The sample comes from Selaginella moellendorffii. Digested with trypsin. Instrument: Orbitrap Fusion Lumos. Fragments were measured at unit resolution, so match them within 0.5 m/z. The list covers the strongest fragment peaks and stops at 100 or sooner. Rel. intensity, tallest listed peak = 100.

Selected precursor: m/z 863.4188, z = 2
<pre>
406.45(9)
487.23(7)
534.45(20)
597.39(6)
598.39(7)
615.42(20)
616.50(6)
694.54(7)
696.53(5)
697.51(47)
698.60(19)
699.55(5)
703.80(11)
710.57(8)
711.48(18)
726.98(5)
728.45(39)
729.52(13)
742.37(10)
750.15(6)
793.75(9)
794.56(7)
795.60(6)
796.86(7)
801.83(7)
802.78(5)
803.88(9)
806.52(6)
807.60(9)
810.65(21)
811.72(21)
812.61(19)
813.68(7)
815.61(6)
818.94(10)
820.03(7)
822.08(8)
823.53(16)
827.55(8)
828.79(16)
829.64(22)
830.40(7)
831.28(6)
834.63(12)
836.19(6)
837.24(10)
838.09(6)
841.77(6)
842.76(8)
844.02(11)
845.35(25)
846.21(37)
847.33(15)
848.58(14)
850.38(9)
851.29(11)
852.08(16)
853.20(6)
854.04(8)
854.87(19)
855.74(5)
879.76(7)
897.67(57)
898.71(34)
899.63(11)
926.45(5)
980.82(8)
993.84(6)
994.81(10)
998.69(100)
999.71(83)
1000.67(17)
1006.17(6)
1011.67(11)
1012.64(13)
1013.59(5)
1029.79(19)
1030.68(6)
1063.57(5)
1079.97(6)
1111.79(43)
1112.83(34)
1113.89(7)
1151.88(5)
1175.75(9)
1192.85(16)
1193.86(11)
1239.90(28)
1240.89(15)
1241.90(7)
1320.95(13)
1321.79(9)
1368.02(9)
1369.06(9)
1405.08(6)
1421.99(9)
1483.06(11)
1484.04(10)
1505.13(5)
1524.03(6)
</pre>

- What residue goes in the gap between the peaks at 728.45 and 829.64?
  It works out to 101.19, which fits threonine (T) (residue mass 101.05).

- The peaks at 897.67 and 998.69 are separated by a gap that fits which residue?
  Observed 101.02, residue mass 101.05, matched to threonine (T).

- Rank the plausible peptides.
  1. NEDQQITSLYQTTGK: 0.99

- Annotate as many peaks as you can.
  y9+ = 998.69, y8+ = 897.67, y6+ = 697.51, y10+ = 1111.79, b6+ = 728.45, y8+ 13C = 898.71, y10+ 13C = 1112.83, y11+ = 1239.90, b7+ = 829.64, y7+ = 810.65, b5+ = 615.42, y5+ = 534.45, y6+ 13C = 698.60, b9+ = 1029.79, prec-H2O++ = 854.87, b6-NH3+ = 711.48, b10+ = 1192.85, y11+ 13C = 1240.89, b6+ 13C = 729.52, b9-NH3+ = 1012.64, y13+ = 1483.06, b9-H2O+ = 1011.67, b10+ 13C = 1193.86, y13+ 13C = 1484.04, y12+ = 1368.02, y4+ = 406.45, y12+ 13C = 1369.06, b10-NH3+ = 1175.75, b6-H2O+ = 710.57, b5-NH3+ = 598.39, b4+ = 487.23, b9+ 13C = 1030.68, b5-H2O+ = 597.39, b5+ 13C = 616.50, b9-NH3+ 13C = 1013.59

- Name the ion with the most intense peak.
  m/z 998.69 represents y9+, namely the last 9 residues (TSLYQTTGK), charge 1+.

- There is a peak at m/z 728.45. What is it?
  The peak at m/z 728.45 is b6+: the first 6 residues (NEDQQI), charge 1+.